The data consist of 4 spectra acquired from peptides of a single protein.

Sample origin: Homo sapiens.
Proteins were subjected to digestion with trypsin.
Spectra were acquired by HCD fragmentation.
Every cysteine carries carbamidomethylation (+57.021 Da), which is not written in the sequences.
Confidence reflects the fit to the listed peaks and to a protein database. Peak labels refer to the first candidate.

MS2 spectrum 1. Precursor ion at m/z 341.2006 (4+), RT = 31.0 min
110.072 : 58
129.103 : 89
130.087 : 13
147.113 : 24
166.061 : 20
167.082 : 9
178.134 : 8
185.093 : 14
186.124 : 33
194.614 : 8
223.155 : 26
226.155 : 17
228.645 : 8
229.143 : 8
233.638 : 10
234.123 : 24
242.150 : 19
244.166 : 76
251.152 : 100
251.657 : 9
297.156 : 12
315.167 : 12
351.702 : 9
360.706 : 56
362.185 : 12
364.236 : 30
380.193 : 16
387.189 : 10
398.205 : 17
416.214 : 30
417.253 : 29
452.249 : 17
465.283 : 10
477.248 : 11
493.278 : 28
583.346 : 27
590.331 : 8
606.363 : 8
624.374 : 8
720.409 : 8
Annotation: 147.11 -> y1 +K, 244.17 -> y2 +P, 583.35 -> y5 +LEP, 720.41 -> y6 +H, 360.71 -> y6^2, 186.12 -> b2 +GK, 315.17 -> b3 +E, 416.21 -> b4 +T, 129.10 -> y1-H2O, 130.09 -> y1-NH3, 226.16 -> y2-H2O, 452.25 -> y4-H2O, 351.70 -> y6-H2O^2, 297.16 -> b3-H2O, 398.21 -> b4-H2O, 624.37 -> b6-H2O, 223.16 -> internal-LH-CO, 251.15 -> internal-LH, 362.19 -> internal-HLE-H2O, 364.24 -> internal-LLH, 380.19 -> internal-HLE, 465.28 -> internal-TLLH, 477.25 -> internal-HLEP, 493.28 -> internal-LHLE, 110.07 -> imm H
Assignment: GKETLLHLEPPK (confidence 0.99)

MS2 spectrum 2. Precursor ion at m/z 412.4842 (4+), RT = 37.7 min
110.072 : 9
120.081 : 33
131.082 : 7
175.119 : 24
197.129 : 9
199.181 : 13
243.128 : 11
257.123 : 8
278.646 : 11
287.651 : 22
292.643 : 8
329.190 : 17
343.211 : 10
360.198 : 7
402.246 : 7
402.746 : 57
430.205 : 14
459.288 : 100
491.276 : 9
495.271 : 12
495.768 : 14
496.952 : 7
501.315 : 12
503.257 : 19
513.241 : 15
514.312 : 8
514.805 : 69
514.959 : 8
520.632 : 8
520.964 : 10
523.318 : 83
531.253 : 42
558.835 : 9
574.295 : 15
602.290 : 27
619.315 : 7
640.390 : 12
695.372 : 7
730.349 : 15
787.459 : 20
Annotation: 175.12 -> y1 +R, 402.25 -> y3 +NL, 501.32 -> y4 +V, 402.75 -> y6^2 +FR, 459.29 -> y7^2 +I, 523.32 -> y8^2 +Q, 558.84 -> y9^2 +A, 496.95 -> y12^3 +RDT, 520.63 -> y13^3 +A, 430.21 -> b4, 531.25 -> b5 +T, 602.29 -> b6 +A, 730.35 -> b7 +Q, 640.39 -> y5-NH3, 787.46 -> y6-NH3, 514.81 -> y8-NH3^2, 513.24 -> b5-H2O, 257.12 -> b5-H2O^2, 292.64 -> b6-H2O^2, 131.08 -> a2, 503.26 -> a5, 574.30 -> a6, 120.08 -> imm F, 520.96 -> y13^3 M+1
Assignment: SARDTAQIFRVNLR (confidence 0.99)

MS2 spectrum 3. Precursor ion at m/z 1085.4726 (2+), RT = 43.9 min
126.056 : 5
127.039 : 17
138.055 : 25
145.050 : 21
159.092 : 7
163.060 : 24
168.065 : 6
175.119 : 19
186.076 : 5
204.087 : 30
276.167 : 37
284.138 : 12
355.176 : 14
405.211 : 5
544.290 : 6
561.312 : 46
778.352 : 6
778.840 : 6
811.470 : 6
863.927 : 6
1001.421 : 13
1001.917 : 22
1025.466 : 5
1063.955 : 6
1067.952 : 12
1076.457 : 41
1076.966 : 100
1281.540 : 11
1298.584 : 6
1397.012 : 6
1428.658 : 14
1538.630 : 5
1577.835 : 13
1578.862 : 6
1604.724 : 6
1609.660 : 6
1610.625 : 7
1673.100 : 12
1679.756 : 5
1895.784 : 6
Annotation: 175.12 -> y1 +R, 276.17 -> y2 +T, 405.21 -> y3 +E, 561.31 -> y4 +R, 1025.47 -> y7 +YWD, 1298.58 -> y10 +GSE, 778.35 -> y12^2 +QE, 1001.42 -> y15^2 +WME, 355.18 -> b3 +APW, 544.29 -> y4-NH3, 1281.54 -> y10-NH3, 1538.63 -> y12-NH3, 1076.46 -> prec-H2O^2, 1076.97 -> prec-NH3^2, 284.14 -> internal-PW, 159.09 -> imm W, 1001.92 -> y15^2 M+1
Assignment: APWMEQEGSEYWDRETR (confidence 0.99)

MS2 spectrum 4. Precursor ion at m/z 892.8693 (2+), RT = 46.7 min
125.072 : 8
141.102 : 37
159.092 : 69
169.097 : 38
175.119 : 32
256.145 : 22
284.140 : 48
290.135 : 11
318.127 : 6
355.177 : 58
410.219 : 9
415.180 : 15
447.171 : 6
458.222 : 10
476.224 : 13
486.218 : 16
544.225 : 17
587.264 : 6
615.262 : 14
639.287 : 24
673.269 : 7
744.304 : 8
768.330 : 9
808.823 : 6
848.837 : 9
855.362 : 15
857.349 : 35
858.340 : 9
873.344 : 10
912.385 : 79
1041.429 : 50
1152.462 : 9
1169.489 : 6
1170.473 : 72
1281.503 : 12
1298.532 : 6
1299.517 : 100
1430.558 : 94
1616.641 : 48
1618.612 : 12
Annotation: 175.12 -> y1 +R, 476.22 -> y3 +WD, 639.29 -> y4 +Y, 768.33 -> y5 +E, 855.36 -> y6 +S, 912.39 -> y7 +G, 1041.43 -> y8 +E, 1170.47 -> y9 +Q(deam), 1299.52 -> y10 +E, 1430.56 -> y11 +M, 1616.64 -> y12 +W, 808.82 -> y12^2, 857.35 -> y13^2 +P, 169.10 -> b2 +AP, 355.18 -> b3 +W, 486.22 -> b4 +M, 615.26 -> b5 +E, 744.30 -> b6 +Q(deam), 873.34 -> b7 +E, 1152.46 -> y9-H2O, 1281.50 -> y10-H2O, 848.84 -> y13-NH3^2, 141.10 -> a2, 458.22 -> a4, 587.26 -> a5, 256.15 -> internal-PW-CO, 284.14 -> internal-PW, 290.14 -> internal-WM-CO, 318.13 -> internal-WM, 415.18 -> internal-PWM, 447.17 -> internal-WME, 544.23 -> internal-PWME, 673.27 -> internal-PWMEQ(deam), 159.09 -> imm W
Assignment: APWMEQ(deam)EGSEYWDR (confidence 0.99)

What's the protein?
HLA class I histocompatibility antigen, alpha chain E (HLA-E, P13747).

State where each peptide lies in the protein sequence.
APWMEQEGSEYWDR (70-83), APWMEQEGSEYWDRETR (70-86), SARDTAQIFRVNLR (87-100), GKETLLHLEPPK (196-207).

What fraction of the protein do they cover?
A total of 43 of 358 residues (12%).